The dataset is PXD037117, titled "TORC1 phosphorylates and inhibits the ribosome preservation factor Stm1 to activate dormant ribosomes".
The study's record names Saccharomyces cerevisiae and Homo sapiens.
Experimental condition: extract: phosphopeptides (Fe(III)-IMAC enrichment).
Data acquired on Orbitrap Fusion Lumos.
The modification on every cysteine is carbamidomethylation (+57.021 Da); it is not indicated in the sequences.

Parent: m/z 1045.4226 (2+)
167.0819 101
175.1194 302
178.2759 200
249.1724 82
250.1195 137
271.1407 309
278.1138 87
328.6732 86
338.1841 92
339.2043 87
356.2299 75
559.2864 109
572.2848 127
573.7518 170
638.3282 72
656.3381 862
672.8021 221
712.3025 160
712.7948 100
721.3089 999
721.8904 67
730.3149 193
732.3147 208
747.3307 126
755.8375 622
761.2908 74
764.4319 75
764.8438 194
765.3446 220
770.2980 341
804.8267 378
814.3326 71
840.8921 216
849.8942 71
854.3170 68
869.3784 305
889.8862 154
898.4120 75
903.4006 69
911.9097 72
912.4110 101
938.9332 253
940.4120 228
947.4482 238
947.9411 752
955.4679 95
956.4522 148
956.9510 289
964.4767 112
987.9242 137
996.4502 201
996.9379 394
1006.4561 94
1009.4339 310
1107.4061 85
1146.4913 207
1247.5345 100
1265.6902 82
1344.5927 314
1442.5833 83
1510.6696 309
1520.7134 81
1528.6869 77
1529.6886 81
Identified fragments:
175.1194,y(1)
271.1407,b(3)
338.1841,y(2)
572.2848,y(4)
573.7518,y(9)-H3PO4(2+)
672.8021,y(11)-H3PO4(2+)
732.3147,y(5)
804.8267,y(13)-H3PO4(2+)
869.3784,y(6)
889.8862,y(15)-H3PO4(2+)
940.4120,y(7)
1009.4339,y(8)-H3PO4
1107.4061,y(8)
1146.4913,y(9)-H3PO4
1247.5345,y(10)-H3PO4
1344.5927,y(11)-H3PO4
1442.5833,y(11)
Sequence: VNGLPS[Phospho]PTHS[Phospho]AHCSFYR
Conf.: firm
Modified residues: phosphorylation on S6 and phosphorylation on S10 | Elemental formula: C84H126N26O31P2S | Monoisotopic mass: 2088.8278 Da | Precursor mass error: +1.3 ppm | Matched intensity: 28% | Measured neutral mass: 2088.831 Da | Residues the ladder does not order: V1-G3, L4-S6, P7-H9, S14-F15